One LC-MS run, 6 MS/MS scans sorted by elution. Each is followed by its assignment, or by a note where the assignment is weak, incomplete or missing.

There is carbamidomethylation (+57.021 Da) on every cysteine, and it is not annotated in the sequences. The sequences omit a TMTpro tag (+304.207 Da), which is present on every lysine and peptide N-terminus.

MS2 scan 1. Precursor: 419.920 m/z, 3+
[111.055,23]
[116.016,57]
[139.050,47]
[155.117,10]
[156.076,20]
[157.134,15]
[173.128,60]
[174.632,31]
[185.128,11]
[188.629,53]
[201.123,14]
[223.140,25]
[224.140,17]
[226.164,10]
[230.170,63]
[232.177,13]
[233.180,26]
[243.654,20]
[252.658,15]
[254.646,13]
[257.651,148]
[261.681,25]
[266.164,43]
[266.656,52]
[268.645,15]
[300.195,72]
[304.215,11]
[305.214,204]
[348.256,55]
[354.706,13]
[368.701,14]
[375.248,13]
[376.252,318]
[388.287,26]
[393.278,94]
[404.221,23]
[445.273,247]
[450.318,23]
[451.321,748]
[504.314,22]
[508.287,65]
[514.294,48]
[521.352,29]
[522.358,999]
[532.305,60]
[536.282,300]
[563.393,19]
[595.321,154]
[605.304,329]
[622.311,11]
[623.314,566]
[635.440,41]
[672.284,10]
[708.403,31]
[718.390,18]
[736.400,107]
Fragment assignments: none made
Candidate: unassigned

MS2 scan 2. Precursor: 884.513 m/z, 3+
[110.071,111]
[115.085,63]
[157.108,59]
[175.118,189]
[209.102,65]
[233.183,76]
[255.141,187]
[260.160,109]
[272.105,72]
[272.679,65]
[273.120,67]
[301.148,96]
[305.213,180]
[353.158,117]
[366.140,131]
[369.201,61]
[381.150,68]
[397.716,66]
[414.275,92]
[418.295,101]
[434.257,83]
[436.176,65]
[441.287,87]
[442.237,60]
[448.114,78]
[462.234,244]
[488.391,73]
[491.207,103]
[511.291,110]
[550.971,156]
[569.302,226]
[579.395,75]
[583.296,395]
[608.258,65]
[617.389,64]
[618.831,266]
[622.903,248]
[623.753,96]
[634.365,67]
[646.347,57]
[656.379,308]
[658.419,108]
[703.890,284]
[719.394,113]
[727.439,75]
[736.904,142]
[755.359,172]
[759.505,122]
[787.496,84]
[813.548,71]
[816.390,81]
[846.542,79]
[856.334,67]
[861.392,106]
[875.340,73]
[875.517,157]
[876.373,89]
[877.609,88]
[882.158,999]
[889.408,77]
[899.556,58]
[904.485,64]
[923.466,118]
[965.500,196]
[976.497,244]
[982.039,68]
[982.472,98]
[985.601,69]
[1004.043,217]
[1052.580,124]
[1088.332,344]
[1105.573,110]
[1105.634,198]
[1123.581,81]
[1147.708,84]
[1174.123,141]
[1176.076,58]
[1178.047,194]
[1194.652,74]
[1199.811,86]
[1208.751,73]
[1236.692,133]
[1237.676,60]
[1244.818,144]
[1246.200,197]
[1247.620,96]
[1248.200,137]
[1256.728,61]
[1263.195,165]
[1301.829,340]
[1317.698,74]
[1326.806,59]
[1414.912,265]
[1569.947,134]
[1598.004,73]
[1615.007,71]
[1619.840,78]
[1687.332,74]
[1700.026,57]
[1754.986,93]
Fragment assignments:
- y1 +R, 175.12
- y9, 1244.82
- y9²⁺, 622.90
- y10 +G, 1301.83
- y11 +L, 1414.91
- y13 +EA, 1615.01
- b4²⁺, 369.20
- b5²⁺ +G, 397.72
- b6 +E, 923.47
- b6²⁺, 462.23
- b8²⁺ +LE, 583.30
- y1-H2O, 157.11
- b2-H2O, 511.29
- b4-H2O, 719.39
- a1, 414.28
- immonium H, 110.07
- cleaved tag, 305.21
Candidate: HSHAGELEALGGVKPAVLTR picked at isotope +1, 90%
Organism: Homo sapiens | Residues the ladder does not order: H1-A4, G12-T19

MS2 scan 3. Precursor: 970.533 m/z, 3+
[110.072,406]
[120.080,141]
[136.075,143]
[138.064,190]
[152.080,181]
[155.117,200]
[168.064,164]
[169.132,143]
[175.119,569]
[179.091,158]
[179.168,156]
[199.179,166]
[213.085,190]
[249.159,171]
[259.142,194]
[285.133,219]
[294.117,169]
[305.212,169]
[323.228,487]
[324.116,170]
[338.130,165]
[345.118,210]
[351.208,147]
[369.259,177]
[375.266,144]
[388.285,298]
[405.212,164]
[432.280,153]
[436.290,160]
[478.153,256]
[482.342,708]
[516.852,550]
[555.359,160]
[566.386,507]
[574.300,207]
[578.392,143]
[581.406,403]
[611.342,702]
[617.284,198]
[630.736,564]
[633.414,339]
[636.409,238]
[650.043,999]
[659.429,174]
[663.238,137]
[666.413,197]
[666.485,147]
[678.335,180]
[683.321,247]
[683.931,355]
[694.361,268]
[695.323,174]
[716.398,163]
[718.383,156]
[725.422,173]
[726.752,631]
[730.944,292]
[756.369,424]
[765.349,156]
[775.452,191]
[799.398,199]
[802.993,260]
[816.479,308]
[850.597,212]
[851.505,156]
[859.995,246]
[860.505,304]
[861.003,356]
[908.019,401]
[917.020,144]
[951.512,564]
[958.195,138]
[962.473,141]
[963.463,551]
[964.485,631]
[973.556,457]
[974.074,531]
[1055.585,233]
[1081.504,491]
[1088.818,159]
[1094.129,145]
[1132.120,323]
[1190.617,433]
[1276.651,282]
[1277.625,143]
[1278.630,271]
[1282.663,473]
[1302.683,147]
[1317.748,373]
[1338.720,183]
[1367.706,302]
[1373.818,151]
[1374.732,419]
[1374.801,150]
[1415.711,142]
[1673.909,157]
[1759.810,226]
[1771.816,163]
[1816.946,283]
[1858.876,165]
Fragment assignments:
- y1 +R, 175.12
- y7, 799.40
- y8 +Y, 962.47
- b1²⁺ +K, 369.26
- b2 +L, 850.60
- b3²⁺ +I, 482.34
- b9²⁺, 816.48
- b10²⁺ +S, 860.00
- b11²⁺ +N, 917.02
- b12²⁺ +I, 973.56
- b4-H2O²⁺, 516.85
- b5-H2O²⁺, 566.39
- b11-H2O²⁺, 908.02
- immonium H, 110.07
- immonium Y, 136.08
- cleaved tag, 305.21
Candidate: KLISVDTEHSNIYLQNGPDR picked at isotope +2, 80%; something unlisted, 20%

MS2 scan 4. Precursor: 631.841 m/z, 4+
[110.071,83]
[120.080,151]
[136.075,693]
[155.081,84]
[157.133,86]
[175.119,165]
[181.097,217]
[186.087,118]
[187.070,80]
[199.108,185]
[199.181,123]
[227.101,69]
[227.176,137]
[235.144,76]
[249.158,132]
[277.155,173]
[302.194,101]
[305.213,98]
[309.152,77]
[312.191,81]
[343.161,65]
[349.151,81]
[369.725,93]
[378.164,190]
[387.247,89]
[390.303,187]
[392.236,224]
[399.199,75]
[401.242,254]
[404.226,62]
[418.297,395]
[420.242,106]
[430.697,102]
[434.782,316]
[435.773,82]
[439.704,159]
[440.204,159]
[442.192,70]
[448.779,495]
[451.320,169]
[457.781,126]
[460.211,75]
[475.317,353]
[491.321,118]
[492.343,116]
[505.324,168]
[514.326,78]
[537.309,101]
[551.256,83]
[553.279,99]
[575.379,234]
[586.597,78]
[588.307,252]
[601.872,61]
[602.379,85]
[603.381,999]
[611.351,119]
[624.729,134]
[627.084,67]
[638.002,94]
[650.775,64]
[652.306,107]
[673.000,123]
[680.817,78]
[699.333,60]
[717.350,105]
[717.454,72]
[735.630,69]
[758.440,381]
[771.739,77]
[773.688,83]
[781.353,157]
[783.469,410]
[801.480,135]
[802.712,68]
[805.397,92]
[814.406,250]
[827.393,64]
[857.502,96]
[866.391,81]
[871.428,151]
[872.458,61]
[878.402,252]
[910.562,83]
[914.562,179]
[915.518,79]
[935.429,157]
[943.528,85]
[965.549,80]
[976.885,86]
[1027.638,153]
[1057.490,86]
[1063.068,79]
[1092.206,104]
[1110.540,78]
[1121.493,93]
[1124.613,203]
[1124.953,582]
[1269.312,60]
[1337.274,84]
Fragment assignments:
- y1 +R, 175.12
- y3 +TQ, 404.23
- y4 +M[Oxidation], 551.26
- y5 +T, 652.31
- y6 +E, 781.35
- y7 +P, 878.40
- y7²⁺, 439.70
- y8 +G, 935.43
- y10 +DA, 1121.49
- y14²⁺, 805.40
- b1 +I, 418.30
- b2 +G, 475.32
- b3 +Q, 603.38
- b5 +PT, 801.48
- b6 +L, 914.56
- b7 +L, 1027.64
- y5-CH4SO, 588.31
- y6-CH4SO, 717.35
- y7-CH4SO, 814.41
- y7-H2O²⁺, 430.70
- y8-CH4SO, 871.43
- y10-CH4SO, 1057.49
- b5-H2O, 783.47
- a1, 390.30
- a3, 575.38
- precursor-H2O⁴⁺, 627.08
- PTL internal, 312.19
- VDAG internal, 343.16
- YVD internal, 378.16
- immonium Y, 136.08
- cleaved tag, 305.21
- y7²⁺+i, 440.20
Candidate: IGQPTLLLYVDAGPETM[Oxidation]TQR picked at isotope +1, 99%
Organism: Homo sapiens | Residues the ladder does not order: P4-T5, L8-V10, D11-A12, T18-Q19

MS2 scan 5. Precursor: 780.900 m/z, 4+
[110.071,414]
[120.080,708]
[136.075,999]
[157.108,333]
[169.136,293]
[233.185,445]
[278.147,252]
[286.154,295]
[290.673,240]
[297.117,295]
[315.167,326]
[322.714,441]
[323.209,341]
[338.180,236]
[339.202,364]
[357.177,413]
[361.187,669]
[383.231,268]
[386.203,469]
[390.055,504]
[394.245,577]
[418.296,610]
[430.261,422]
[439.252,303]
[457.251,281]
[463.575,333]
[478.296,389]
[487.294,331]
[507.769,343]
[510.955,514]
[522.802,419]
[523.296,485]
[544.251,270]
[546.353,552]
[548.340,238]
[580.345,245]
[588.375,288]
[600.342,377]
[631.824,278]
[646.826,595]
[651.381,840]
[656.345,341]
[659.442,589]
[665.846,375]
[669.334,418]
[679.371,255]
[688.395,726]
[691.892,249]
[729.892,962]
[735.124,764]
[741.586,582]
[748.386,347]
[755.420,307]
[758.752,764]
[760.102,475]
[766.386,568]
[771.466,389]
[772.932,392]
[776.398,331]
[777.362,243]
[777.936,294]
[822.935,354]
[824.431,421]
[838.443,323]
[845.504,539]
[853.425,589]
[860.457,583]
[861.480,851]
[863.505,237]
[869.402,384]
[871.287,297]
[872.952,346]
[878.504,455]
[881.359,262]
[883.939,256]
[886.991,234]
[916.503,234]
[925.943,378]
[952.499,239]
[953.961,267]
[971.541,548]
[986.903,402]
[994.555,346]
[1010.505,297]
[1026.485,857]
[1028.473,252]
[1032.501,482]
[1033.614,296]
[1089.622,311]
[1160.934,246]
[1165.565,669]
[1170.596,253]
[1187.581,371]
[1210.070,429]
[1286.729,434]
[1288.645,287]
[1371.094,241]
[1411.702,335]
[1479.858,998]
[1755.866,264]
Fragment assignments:
- y5, 600.34
- y7 +PY, 860.46
- y9 +FY, 1170.60
- y12 +PSG, 1411.70
- b1 +L, 418.30
- b3 +LQ, 659.44
- b5 +EG, 845.50
- b9, 1286.73
- y1-H2O, 157.11
- y13-H2O²⁺, 777.36
- b4-NH3, 771.47
- precursor-NH3⁴⁺, 776.40
- immonium F, 120.08
- immonium Y, 136.08
Candidate: LLQEGQALEYVCPSGFYPYPVQTR picked at isotope +1, 85%; something unlisted, 15%
Organism: Homo sapiens | Residues the ladder does not order: L2-Q3, E4-G5, Q6-E9, Y10-C12, P13-G15, F16-Y17, P18-Y19, P20-R24

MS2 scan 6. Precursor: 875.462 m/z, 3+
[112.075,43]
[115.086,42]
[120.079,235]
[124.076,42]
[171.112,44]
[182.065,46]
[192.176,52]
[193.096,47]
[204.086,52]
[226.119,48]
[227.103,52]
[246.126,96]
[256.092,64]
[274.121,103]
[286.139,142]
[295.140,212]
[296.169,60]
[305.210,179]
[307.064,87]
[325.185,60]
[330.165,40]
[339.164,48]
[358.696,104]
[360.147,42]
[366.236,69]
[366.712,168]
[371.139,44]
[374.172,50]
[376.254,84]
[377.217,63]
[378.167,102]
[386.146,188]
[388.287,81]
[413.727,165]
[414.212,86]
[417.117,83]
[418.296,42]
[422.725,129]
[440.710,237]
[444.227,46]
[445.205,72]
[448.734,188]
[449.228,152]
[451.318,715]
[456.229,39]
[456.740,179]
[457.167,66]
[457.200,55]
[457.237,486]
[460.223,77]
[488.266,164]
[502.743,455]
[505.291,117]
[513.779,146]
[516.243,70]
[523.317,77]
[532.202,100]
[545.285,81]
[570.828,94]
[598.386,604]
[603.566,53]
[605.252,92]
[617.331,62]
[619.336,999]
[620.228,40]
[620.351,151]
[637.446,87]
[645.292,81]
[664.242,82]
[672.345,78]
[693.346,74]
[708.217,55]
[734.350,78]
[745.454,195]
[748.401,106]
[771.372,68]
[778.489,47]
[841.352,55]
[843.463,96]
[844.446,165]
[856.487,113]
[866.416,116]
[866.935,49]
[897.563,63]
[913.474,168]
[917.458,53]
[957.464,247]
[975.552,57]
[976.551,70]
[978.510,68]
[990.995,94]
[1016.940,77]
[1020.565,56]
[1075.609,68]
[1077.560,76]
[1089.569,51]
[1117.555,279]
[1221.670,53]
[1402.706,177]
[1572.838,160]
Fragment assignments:
- y1 +K, 451.32
- y2 +F, 598.39
- y3 +F, 745.45
- y5 +TE, 975.55
- y7 +FV, 1221.67
- b1 +A, 376.25
- b2 +E, 505.29
- b3 +N, 619.34
- b5 +PQ, 844.45
- b7 +CL, 1117.56
- b10 +LGD, 1402.71
- y4-H2O, 856.49
- a7, 1089.57
- LGD internal, 286.14
- VTE internal, 330.17
- TEF internal, 378.17
- PQC internal, 386.15
- CLLG internal, 444.23
- immonium F, 120.08
- y5+i, 976.55
Candidate: AENPQCLLGDFVTEFFK picked at isotope +1, 99%
Organism: Homo sapiens | Residues the ladder does not order: P4-Q5, C6-L7, L8-D10, F11-V12, T13-E14

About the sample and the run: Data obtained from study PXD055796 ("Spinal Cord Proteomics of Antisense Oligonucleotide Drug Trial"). organism=Homo sapiens. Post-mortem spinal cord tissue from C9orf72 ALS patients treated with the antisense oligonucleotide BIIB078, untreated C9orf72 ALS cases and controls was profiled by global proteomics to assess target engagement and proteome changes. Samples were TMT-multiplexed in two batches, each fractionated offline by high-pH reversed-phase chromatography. Sample conditions: run type: fraction series; material: spinal cord tissue; extract: high-pH reversed-phase peptide fraction; fraction: 05. Proteins were subjected to digestion with trypsin. The fragmentation method was HCD, and the measurements were made on Orbitrap Astral.